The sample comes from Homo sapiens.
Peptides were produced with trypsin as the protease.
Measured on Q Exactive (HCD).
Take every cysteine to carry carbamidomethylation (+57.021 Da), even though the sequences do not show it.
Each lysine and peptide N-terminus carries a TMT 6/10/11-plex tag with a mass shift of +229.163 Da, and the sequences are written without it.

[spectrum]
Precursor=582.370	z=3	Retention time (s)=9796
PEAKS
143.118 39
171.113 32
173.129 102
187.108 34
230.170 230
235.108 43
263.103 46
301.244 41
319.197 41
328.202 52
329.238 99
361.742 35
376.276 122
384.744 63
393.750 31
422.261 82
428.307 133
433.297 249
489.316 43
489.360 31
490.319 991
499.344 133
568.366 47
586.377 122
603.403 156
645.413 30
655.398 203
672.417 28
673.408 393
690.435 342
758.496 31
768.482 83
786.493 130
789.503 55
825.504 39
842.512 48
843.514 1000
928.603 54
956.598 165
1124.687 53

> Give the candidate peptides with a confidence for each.
VVASSLGLVSLGGK
P(correct): 0.99
Competing matches: nothing close

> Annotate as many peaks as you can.
b7 (843.514) | y3 (490.319) | b5 (673.408) | y5 (690.435) | y2 (433.297) | tag ion (230.170) | b5-18 (655.398) | b8 (956.598) | y4 (603.403) | b3 (499.344) | b2 (428.307) | b6 (786.493) | y1 (376.276) | b4 (586.377) | b1 (329.238) | b6-18 (768.482) | y6 (789.503) | a8 (928.603) | b10-18 (1124.687) | b4-18 (568.366) | a1 (301.244) | b7-18 (825.504) | int VA-28 (143.118) | int VS (187.108) | int VA (171.113) | a6 (758.496) | a5 (645.413)

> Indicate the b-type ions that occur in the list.
b1, b2, b3, b4, b5, b6, b7 and b8.

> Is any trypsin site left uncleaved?
Missed sites: 0.